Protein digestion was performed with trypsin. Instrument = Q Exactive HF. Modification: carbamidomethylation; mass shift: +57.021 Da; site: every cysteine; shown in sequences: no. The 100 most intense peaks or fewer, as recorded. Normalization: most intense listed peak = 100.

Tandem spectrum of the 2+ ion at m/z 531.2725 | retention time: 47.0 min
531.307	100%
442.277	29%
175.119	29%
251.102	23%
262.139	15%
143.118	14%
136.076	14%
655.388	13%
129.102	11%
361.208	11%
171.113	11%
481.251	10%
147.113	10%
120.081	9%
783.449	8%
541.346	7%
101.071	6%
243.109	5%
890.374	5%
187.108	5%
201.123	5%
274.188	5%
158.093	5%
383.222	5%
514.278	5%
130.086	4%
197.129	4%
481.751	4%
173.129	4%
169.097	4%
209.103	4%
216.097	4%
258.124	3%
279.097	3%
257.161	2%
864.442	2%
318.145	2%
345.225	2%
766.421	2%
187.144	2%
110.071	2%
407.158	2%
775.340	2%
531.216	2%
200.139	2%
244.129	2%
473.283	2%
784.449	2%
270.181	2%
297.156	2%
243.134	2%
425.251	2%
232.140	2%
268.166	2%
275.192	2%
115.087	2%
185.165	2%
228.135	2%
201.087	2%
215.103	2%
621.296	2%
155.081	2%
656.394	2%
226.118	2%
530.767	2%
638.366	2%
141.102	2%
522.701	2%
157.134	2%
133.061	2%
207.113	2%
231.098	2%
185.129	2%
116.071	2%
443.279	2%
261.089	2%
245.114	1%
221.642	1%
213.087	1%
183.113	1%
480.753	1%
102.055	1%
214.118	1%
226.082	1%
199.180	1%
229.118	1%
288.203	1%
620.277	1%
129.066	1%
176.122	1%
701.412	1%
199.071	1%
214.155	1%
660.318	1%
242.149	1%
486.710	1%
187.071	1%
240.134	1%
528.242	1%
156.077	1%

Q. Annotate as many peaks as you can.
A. y1 (175.12) | y2 (274.19) | y3 (345.23) | y4 (442.28) | y4²⁺ (221.64) | y5 (541.35) | y6 (655.39) | y7 (783.45) | b2 (279.10) | b3 (407.16) | y1-NH3 (158.09) | y2-NH3 (257.16) | y4-NH3 (425.25) | y6-NH3 (638.37) | y7-NH3 (766.42) | b2-H2O (261.09) | a2 (251.10) | int VPA (268.17) | imm. Q (101.07) | imm. Y (136.08) | y1+i (176.12) | y2+i (275.19) | y4+i (443.28) | y6+i (656.39) | y7+i (784.45)

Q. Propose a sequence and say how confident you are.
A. DYQNVPAVR
Probability: 0.99
Also possible: none found

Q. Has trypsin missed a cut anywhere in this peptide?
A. None were missed.

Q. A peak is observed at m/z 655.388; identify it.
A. m/z 655.388 is due to y6, that is, the last 6 residues (NVPAVR), charge 1+.

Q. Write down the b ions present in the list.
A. b2 and b3.

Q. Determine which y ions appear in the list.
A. y1, y2, y3, y4, y5, y6 and y7.